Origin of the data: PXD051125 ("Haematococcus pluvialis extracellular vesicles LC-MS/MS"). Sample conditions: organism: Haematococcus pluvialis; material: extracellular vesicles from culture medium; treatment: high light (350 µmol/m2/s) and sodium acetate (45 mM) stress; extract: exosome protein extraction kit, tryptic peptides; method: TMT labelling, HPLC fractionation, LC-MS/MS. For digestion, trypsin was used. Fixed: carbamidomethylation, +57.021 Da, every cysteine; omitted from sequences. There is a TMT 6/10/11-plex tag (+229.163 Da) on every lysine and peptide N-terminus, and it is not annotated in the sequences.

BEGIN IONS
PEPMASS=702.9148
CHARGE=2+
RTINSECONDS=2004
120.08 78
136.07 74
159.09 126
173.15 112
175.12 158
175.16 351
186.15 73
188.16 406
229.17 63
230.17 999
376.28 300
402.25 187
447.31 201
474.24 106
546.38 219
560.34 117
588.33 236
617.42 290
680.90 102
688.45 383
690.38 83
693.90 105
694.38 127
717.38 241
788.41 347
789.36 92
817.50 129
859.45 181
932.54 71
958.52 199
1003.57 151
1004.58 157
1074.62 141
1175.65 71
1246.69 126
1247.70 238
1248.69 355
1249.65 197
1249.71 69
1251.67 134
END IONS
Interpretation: TAWEAAVAK (99%)
Chemical formula: C59[13C]8H107N13[15N]2O17; Theoretical neutral mass: 1403.8178 Da; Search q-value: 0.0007; Stretches of unproven order: none
Ion assignments: 376.28 y1, 447.31 y2, 546.38 y3, 617.42 y4, 688.45 y5, 817.50 y6, 1003.57 y7, 1074.62 y8, 402.25 b2, 588.33 b3, 717.38 b4, 788.41 b5, 859.45 b6, 958.52 b7, 560.34 a3, 693.90 parent-H2O++, 159.09 imm(W), 230.17 cleaved tag, 1004.58 y7 M+1